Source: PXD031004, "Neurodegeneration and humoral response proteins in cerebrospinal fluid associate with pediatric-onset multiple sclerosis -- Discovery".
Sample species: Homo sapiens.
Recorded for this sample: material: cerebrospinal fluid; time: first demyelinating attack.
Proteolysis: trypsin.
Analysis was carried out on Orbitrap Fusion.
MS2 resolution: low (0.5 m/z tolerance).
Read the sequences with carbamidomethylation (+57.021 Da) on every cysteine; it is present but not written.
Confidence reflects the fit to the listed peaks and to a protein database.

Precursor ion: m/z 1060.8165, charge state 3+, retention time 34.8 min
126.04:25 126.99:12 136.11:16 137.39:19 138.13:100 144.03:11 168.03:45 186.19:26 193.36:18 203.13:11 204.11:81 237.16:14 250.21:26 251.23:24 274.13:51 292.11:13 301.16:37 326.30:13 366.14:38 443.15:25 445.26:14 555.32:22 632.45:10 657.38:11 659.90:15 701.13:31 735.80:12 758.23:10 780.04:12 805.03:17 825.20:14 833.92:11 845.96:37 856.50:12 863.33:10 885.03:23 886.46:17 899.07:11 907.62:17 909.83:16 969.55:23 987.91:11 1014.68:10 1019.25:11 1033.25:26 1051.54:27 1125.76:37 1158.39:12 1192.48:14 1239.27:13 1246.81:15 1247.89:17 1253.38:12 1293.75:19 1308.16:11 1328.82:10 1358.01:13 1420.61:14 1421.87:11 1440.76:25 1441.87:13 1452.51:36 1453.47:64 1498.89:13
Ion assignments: 204.11 -> y2, 301.16 -> y3, 845.96 -> y15-H2O++, 1452.51 -> y26++, 250.21 -> a2, 186.19 -> y2-H2O, 1440.76 -> b25++, 136.11 -> Imm-Y, 1239.27 -> y22++, 987.91 -> y18++, 1019.25 -> b18++, 1014.68 -> y9
Best candidate: NYPSLELDKM(ox)AHGYGEESEEERGLEPGK
Probability correct: 90%
Alternative assignments: none close
Formula: C135H206N36O51S
Theoretical neutral mass: 3179.4353 Da
Precursor error: -2.4 ppm
Intensity explained: 24%
Cleavages seen: 7 of 27
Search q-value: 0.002
Protein's organism: Homo sapiens
Observed mass: 3179.428 Da
Order not shown by the fragments: N1-Y2, P3-E6, L7-M10, A11-S18, E20-E25, G27-K28